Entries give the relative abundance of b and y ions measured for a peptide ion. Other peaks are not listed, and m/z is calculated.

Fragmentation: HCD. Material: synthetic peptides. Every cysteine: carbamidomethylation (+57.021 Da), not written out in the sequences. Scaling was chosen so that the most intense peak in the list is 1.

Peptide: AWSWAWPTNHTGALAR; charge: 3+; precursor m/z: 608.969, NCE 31
175.1190 0.04 "y1"
246.1561 0.02 "y2"
258.1237 0.55 "b2"
345.1557 0.45 "b3"
359.2401 0.02 "y3"
363.2063 0.03 "y7++"
420.2278 0.05 "y8++"
430.2773 0.01 "y4"
470.7516 0.07 "y9++"
487.2987 0.11 "y5"
519.2780 1.00 "y10++"
531.2350 0.06 "b4"
588.3464 0.14 "y6"
602.2722 0.01 "b5"
612.3176 0.41 "y11++"
647.8362 0.11 "y12++"
725.4053 0.11 "y7"
740.8759 0.08 "y13++"
784.3918 0.15 "y14++"
839.4482 0.08 "y8"
940.4959 0.09 "y9"
1037.5487 0.81 "y10"
1223.6279 0.06 "y11"
1294.6650 0.04 "y12"

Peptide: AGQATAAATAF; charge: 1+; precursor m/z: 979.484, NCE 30
129.0659 0.19 "b2"
257.1244 0.88 "b3"
328.1616 0.51 "b4"
429.2092 0.56 "b5"
500.2463 0.70 "b6"
571.2834 1.00 "b7"
642.3206 0.74 "b8"
743.3682 0.33 "b9"

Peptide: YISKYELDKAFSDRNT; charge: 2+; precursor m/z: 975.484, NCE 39
277.1547 0.28 "b2"
364.1867 0.10 "b3"
390.2096 0.66 "y3"
492.2816 0.08 "b4"
505.2365 0.09 "y4"
592.2686 0.20 "y5"
655.3450 0.15 "b5"
739.3369 0.26 "y6"
784.3876 0.07 "b6"
810.3741 0.46 "y7"
837.4101 0.20 "y14++"
938.4690 1.00 "y8"
1053.4960 0.43 "y9"
1166.5801 0.40 "y10"
1295.6227 0.31 "y11"
1458.6859 0.39 "y12"
1586.7809 0.05 "y13"
1673.8130 0.12 "y14"

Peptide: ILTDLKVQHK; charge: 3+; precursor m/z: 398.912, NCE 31
147.1128 0.47 "y1"
227.1754 0.30 "b2"
284.1717 0.50 "y2"
320.2005 0.18 "y5++"
376.7425 0.84 "y6++"
412.2303 0.21 "y3"
434.2560 0.35 "y7++"
443.2500 0.11 "b4"
484.7798 1.00 "y8++"
511.2987 0.98 "y4"
541.3218 0.53 "y9++"
639.3937 0.73 "y5"
752.4777 0.39 "y6"
867.5047 0.43 "y7"
968.5524 0.11 "y8"

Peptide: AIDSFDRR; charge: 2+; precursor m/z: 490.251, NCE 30
175.1190 0.27 "y1"
185.1284 0.21 "b2"
297.1613 0.02 "y4++"
300.1554 0.11 "b3"
331.2201 0.46 "y2"
340.6774 1.00 "y5++"
387.1874 0.05 "b4"
398.1908 0.14 "y6++"
454.7329 0.12 "y7++"
649.2828 0.09 "b6"
680.3475 0.04 "y5"
795.3744 0.08 "y6"
805.3839 0.05 "b7"

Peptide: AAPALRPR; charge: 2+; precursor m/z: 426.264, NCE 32
143.0815 0.07 "b2"
175.1190 0.08 "y1"
240.1343 0.01 "b3"
272.1717 0.06 "y2"
306.7007 0.01 "y5++"
355.2270 1.00 "y6++"
390.7456 0.17 "y7++"
428.2728 0.02 "y3"
541.3569 0.02 "y4"
580.3566 0.02 "b6"
612.3940 0.07 "y5"
677.4093 0.01 "b7"
709.4468 0.18 "y6"

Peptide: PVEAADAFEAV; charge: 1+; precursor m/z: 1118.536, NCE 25
197.1284 0.11 "b2"
318.1660 0.02 "y3"
326.1711 0.45 "b3"
397.2082 0.56 "b4"
465.2344 0.02 "y4"
468.2453 0.52 "b5"
536.2715 0.02 "y5"
583.2722 1.00 "b6"
651.2985 0.02 "y6"
654.3093 0.93 "b7"
722.3356 0.05 "y7"
793.3727 0.04 "y8"
801.3777 0.70 "b8"
922.4153 0.04 "y9"
930.4203 0.94 "b9"
1001.4575 0.74 "b10"

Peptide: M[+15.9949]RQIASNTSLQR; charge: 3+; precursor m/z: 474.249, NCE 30
175.1190 0.24 "y1"
216.6048 0.12 "b3++"
252.1505 0.02 "y4++"
273.1469 0.14 "b4++"
302.6743 0.02 "y5++"
303.1775 0.26 "y2"
304.1438 0.02 "b2"
308.6654 0.12 "b5++"
352.1814 0.07 "b6++"
416.2616 0.49 "y3"
432.2024 0.48 "b3"
459.7267 0.11 "b8++"
503.2936 1.00 "y4"
545.2864 0.94 "b4"
604.3413 0.63 "y5"
616.3235 0.62 "b5"
703.3556 0.35 "b6"
718.3842 0.37 "y6"
805.4163 0.58 "y7"
817.3985 0.18 "b7"
876.4534 0.07 "y8"

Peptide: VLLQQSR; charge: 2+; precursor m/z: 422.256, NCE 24
175.1190 0.01 "y1"
213.1598 0.39 "b2"
259.6377 0.02 "y4++"
262.1510 0.04 "y2"
316.1797 0.15 "y5++"
326.2438 0.03 "b3"
372.7218 0.07 "y6++"
390.2096 0.14 "y3"
518.2681 0.35 "y4"
631.3522 1.00 "y5"
744.4363 0.16 "y6"

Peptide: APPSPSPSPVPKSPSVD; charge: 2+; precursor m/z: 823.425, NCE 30
134.0448 0.10 "y1"
169.0972 0.54 "b2"
233.1132 0.06 "y2"
266.1499 0.20 "b3"
353.1819 0.38 "b4"
417.1980 0.46 "y4"
504.2300 0.18 "y5"
537.2667 0.12 "b6"
555.2955 0.10 "y11++"
615.3299 0.06 "b13++"
647.3379 0.10 "y13++"
690.8539 0.08 "y14++"
707.3723 0.10 "b15++"
721.3515 0.14 "b8"
729.3777 0.60 "y7"
739.3803 0.28 "y15++"
756.9065 0.12 "b16++"
787.9067 1.00 "y16++"
917.4727 0.32 "b10"
925.4989 0.14 "y9"
1109.5837 0.20 "y11"
1142.6205 0.12 "b12"
1196.6157 0.10 "y12"
1229.6525 0.10 "b13"
1293.6685 0.40 "y13"
1380.7006 0.14 "y14"
1477.7533 0.46 "y15"

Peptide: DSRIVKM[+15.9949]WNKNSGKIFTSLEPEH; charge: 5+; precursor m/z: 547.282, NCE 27
156.0768 0.68 "y1"
191.5897 0.16 "y3++"
203.0663 0.02 "b2"
285.1194 0.08 "y2"
312.6530 0.06 "y5++"
356.1690 0.03 "y6++"
382.1721 1.00 "y3"
463.5750 0.03 "b11+++"
472.2514 0.02 "b4"
511.2147 0.27 "y4"
516.7684 0.06 "b8++"
554.2911 0.05 "b14+++"
571.3198 0.05 "b5"
573.7899 0.03 "b9++"
591.9858 0.03 "b15+++"
624.2988 0.13 "y5"
629.3273 0.05 "y11++"
637.8373 0.10 "b10++"
641.0086 0.08 "b16+++"
672.8433 0.03 "y12++"
674.6912 0.11 "b17+++"
699.4148 0.03 "b6"
703.7018 0.44 "b18+++"
711.3308 0.10 "y6"
721.3615 0.03 "y18+++"
729.8648 0.03 "y13++"
741.3965 0.26 "b19+++"
784.4107 0.08 "b20+++"
812.3785 0.03 "y7"
887.4750 0.03 "b15++"

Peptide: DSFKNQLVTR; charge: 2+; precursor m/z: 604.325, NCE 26
175.1190 0.11 "y1"
203.0663 0.04 "b2"
276.1666 0.25 "y2"
350.1347 0.03 "b3"
375.2350 0.13 "y3"
429.7614 0.33 "y7++"
478.2296 0.05 "b4"
488.3191 0.12 "y4"
503.2956 0.45 "y8++"
546.8116 0.66 "y9++"
592.2725 0.10 "b5"
616.3777 0.21 "y5"
720.3311 0.06 "b6"
730.4206 1.00 "y6"
833.4152 0.06 "b7"
858.5156 0.30 "y7"
932.4836 0.08 "b8"
1005.5840 0.06 "y8"
1033.5312 0.04 "b9"

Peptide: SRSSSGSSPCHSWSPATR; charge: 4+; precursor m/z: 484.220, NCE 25
175.1190 0.01 "y1"
222.6319 0.25 "y4++"
266.1479 0.04 "y5++"
276.1666 0.03 "y2"
281.6326 0.03 "b6++"
325.1486 0.03 "b7++"
347.2037 0.07 "y3"
368.6646 0.03 "b8++"
400.1856 0.18 "y10+++"
418.2045 0.04 "b4"
429.1963 0.06 "y11+++"
444.2565 0.43 "y4"
471.2330 0.10 "y8++"
505.2365 0.08 "b5"
531.2885 0.13 "y5"
551.2484 0.10 "y9++"
562.2579 0.22 "b6"
599.7747 1.00 "y10++"
609.2518 0.04 "b12++"
643.2908 0.28 "y11++"
649.2900 0.17 "b7"
686.8068 0.09 "y12++"
702.2915 0.01 "b13++"
715.3175 0.09 "y13++"
717.3679 0.07 "y6"
736.3220 0.10 "b8"
745.8075 0.06 "b14++"
804.3999 0.09 "y7"
941.4588 0.06 "y8"

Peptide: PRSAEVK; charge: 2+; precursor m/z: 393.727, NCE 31
147.1128 0.36 "y1"
206.6188 0.01 "b4++"
246.1812 0.24 "y2"
254.1611 0.06 "b2"
271.1401 0.08 "b5++"
341.1932 0.02 "b3"
412.2303 0.11 "b4"
533.2930 0.12 "y5"
541.2729 1.00 "b5"
640.3413 0.19 "b6"